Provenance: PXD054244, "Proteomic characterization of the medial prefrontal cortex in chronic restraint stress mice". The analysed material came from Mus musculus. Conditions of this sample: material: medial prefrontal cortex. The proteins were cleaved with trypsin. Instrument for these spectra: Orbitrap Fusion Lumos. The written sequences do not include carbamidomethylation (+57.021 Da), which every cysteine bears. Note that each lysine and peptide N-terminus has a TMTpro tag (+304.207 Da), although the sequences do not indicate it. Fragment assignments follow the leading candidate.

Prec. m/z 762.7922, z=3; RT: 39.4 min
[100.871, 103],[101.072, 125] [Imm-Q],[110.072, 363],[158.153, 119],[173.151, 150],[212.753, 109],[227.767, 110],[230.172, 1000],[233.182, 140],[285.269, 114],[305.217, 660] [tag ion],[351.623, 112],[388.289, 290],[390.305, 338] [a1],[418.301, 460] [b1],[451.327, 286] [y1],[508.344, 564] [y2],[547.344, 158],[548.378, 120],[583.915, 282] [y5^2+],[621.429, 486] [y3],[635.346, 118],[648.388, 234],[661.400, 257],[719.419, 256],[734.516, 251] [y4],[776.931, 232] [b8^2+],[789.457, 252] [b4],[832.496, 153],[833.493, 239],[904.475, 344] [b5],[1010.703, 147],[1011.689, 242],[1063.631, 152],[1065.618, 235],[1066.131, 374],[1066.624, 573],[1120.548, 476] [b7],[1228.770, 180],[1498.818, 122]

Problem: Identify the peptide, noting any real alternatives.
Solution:
#1 LNEQDTDKLLGK (prob. 0.98)

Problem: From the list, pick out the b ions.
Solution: b1, b4, b5, b7 and b8.